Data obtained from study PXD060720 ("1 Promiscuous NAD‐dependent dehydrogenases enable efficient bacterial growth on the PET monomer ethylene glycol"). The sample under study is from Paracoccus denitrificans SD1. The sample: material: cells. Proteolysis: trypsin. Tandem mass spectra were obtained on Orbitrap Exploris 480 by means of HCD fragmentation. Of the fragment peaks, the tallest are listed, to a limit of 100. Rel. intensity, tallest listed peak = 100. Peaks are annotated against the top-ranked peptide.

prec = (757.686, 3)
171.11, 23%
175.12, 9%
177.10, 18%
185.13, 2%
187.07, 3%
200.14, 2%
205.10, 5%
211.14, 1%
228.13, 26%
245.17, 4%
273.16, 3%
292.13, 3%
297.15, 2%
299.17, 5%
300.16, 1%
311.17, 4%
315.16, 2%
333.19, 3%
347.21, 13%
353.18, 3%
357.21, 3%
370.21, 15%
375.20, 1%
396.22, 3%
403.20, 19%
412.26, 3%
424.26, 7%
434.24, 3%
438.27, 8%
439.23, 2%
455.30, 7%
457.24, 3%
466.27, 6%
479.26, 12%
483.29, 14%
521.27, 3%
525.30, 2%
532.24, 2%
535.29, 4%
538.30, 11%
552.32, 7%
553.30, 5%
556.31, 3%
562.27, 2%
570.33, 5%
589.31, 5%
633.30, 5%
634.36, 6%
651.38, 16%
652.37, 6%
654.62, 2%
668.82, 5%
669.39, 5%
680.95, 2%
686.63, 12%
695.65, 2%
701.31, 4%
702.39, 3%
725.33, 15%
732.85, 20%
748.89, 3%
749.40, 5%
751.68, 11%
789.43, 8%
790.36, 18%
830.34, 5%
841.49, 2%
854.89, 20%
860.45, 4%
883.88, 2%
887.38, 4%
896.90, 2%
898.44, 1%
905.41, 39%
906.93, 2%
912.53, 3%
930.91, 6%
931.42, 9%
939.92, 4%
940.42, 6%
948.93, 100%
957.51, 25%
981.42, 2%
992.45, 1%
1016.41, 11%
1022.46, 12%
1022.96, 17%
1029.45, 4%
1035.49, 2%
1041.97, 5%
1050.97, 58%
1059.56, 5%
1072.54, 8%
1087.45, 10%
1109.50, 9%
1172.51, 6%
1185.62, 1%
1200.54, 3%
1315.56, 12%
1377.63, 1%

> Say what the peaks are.
y1 175.12, y5 562.27, y6 725.33, y10 1109.50, y11²⁺ 633.30, y12²⁺ 668.82, y13²⁺ 732.85, y14²⁺ 790.36, y15²⁺ 854.89, y16²⁺ 905.41, y17²⁺ 948.93, y18²⁺ 1022.46, y19²⁺ 1050.97, b2 171.11, b3 228.13, b4 375.20, y16-NH3²⁺ 896.90, y17-H2O²⁺ 939.92, y17-NH3²⁺ 940.42, y19-H2O²⁺ 1041.97, a3 200.14, a4 347.21, p-H2O³⁺ 751.68, int(GF-CO) 177.10, int(AD) 187.07, int(GF) 205.10, int(GFS) 292.13, y18²⁺ isotope 1022.96

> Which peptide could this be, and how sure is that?
GLGFSTEDQARPTADYSGGWR
How sure: firm
Not ruled out: none

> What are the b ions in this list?
b2, b3 and b4.

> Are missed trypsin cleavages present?
No.

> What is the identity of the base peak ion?
Peak at m/z 948.93, assigned y17²⁺: the last 17 residues (STEDQARPTADYSGGWR), charge 2+.

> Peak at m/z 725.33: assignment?
You are looking at y6 at m/z 725.33, which corresponds to the last 6 residues (YSGGWR), charge 1+.